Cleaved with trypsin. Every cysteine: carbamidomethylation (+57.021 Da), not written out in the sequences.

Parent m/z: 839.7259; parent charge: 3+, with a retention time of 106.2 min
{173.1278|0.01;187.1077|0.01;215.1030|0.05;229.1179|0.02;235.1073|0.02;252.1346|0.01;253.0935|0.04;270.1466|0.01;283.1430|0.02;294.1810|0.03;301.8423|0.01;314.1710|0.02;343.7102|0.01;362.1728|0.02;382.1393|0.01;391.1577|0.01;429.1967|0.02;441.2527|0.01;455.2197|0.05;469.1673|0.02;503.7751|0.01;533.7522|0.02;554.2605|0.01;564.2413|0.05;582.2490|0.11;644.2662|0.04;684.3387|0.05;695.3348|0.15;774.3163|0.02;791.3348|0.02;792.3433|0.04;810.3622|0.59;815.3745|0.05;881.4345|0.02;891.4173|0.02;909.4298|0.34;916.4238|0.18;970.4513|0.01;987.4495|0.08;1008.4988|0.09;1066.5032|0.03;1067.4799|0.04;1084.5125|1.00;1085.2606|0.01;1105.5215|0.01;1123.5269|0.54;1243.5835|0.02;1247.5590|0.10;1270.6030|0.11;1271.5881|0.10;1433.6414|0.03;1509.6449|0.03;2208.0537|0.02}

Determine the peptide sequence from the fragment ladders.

The precursor at m/z 839.7259 with charge 3+ has a neutral mass of 2516.156 Da.

Take water plus a proton (19.018) as the start and read the y series from the C-terminus:
y2 294.1810: +275.1632 = a gap, perhaps F + K
y3 441.2527: +147.0717 = F
y5 684.3387: +243.0860 = a gap, perhaps D + Q, or E + N, or G + W
y6 815.3745: +131.0358 = M
y7 916.4238: +101.0493 = T
y8 987.4495: +71.0257 = A
y9 1084.5125: +97.0630 = P
End of the y ladder to MH+: 1432.65 = a gap (residues unknown)

b ladder from the N-terminus, baseline proton = 1.007:
b2 253.0935: +252.0862 = a gap, perhaps D + H
b3 382.1393: +129.0458 = E
b4 469.1673: +87.0280 = S
b5 582.2490: +113.0817 = L/I
b6 695.3348: +113.0858 = L/I
b7 810.3622: +115.0274 = D
b8 909.4298: +99.0676 = V
b9 1008.4988: +99.0690 = V
b10 1123.5269: +115.0281 = D
b11 1270.6030: +147.0761 = F

Given the precursor mass, the b ion at 1270.6030 and the y ion at 1084.5125 break bonds that are 163.05 apart: Y

So far the sequence reads {252.0862}ESLLDVVDFYPATM{243.0860}F{275.1632}, with masses in place of the unread parts. Leu and Ile weigh the same, so both are written L.

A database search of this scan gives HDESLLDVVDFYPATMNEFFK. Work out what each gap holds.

252.0862: HD, 252.086 by calculation
243.0860: NE, 243.086 by calculation
275.1632: FK, 275.163 by calculation
Whole peptide: calculated 2516.157 Da, measured 2516.156.

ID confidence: secure
Annotated peaks:
mz,ion
294.18,y2
441.25,y3
684.34,y5
815.37,y6
916.42,y7
987.45,y8
1084.51,y9
253.09,b2
382.14,b3
469.17,b4
582.25,b5
695.33,b6
810.36,b7
909.43,b8
455.22,b8++
1008.50,b9
1123.53,b10
1270.60,b11
1433.64,b12
1066.50,y9-H2O
1067.48,y9-NH3
533.75,y9-H2O++
564.24,b5-H2O
792.34,b7-H2O
891.42,b8-H2O
1105.52,b10-H2O
554.26,a5
881.43,a8
187.11,internal DV-CO
215.10,internal DV
229.12,internal LD
252.13,internal PAT-H2O
270.15,internal PAT
314.17,internal DVV
362.17,internal VDF
391.16,internal NEF
429.20,internal DVVD
644.27,internal PATMNE